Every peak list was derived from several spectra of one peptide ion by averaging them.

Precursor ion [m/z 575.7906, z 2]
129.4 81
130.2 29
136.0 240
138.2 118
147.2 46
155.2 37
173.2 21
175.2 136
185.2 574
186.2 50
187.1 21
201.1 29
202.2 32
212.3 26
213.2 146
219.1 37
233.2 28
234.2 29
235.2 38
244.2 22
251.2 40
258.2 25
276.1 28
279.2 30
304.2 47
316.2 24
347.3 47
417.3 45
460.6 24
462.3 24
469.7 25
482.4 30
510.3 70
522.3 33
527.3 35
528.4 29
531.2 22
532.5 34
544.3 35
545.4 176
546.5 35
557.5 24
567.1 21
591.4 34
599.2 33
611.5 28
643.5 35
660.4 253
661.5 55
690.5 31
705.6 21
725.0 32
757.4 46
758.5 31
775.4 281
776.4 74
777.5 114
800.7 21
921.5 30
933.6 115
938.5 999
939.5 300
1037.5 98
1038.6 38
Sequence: LVYDDQLER
Confidence: confident
Modifications: none | Elemental formula: C50H79N13O18 | Backbone bonds with an ion: 8 of 8 | Residues whose order the peaks leave open: none
Interpreted peaks:
129.4 81 unknown
130.2 29 unknown
136.0 240 imm(Y)
138.2 118 unknown
147.2 46 unknown
155.2 37 unknown
173.2 21 unknown
175.2 136 y1+
185.2 574 a2+
186.2 50 unknown
187.1 21 unknown
201.1 29 unknown
202.2 32 unknown
212.3 26 unknown
213.2 146 b2+
219.1 37 unknown
233.2 28 unknown
234.2 29 unknown
235.2 38 unknown
244.2 22 unknown
251.2 40 unknown
258.2 25 unknown
276.1 28 unknown
279.2 30 unknown
304.2 47 y2+
316.2 24 unknown
347.3 47 unknown
417.3 45 y3+
460.6 24 unknown
462.3 24 unknown
469.7 25 unknown
482.4 30 unknown
510.3 70 unknown
522.3 33 unknown
527.3 35 y4-H2O+
528.4 29 unknown
531.2 22 unknown
532.5 34 unknown
544.3 35 unknown
545.4 176 y4+
546.5 35 y4+ M+1
557.5 24 unknown
567.1 21 unknown
591.4 34 unknown
599.2 33 unknown
611.5 28 unknown
643.5 35 unknown
660.4 253 y5+
661.5 55 y5+ M+1
690.5 31 unknown
705.6 21 unknown
725.0 32 unknown
757.4 46 y6-H2O+
758.5 31 unknown
775.4 281 y6+
776.4 74 y6+ M+1
777.5 114 unknown
800.7 21 unknown
921.5 30 y7-NH3+
933.6 115 unknown
938.5 999 y7+
939.5 300 y7+ M+1
1037.5 98 y8+
1038.6 38 y8+ M+1

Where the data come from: The specimen is from Zea mays. Frag. method: HCD. Fragments were measured at unit resolution, so match them within 0.5 m/z.